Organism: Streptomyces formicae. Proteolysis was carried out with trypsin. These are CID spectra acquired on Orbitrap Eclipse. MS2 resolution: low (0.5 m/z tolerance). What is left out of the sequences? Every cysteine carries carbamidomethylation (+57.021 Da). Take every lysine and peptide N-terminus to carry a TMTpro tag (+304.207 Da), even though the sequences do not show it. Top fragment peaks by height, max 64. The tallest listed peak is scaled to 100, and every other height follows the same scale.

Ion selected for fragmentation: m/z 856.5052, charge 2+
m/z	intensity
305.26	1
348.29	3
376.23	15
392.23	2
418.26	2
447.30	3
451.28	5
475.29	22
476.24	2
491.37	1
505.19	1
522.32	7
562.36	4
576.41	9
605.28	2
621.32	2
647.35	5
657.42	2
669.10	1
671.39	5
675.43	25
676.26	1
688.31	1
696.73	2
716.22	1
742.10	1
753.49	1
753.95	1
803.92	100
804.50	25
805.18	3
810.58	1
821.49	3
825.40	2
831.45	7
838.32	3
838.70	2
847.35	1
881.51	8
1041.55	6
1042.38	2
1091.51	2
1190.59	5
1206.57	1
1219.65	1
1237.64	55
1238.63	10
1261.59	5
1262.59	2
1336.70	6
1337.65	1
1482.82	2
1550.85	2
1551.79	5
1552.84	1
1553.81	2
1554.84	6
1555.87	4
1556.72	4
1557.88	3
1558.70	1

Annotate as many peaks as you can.
m/z 451.28: y1
m/z 522.32: y2
m/z 621.32: y3
m/z 881.51: y5
m/z 1041.55: y6
m/z 1237.64: y8
m/z 1336.70: y9
m/z 376.23: b1
m/z 475.29: b2
m/z 671.39: b4
m/z 831.45: b5
m/z 1091.51: b7
m/z 1190.59: b8
m/z 1261.59: b9
m/z 348.29: a1
m/z 447.30: a2
m/z 476.24: b2 M+1
m/z 1042.38: y6 M+1
m/z 1238.63: y8 M+1
m/z 1262.59: b9 M+1
m/z 1337.65: y9 M+1

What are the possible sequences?
AVPVCPYVAK (prob. 99%)

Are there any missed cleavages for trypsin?
Zero missed sites.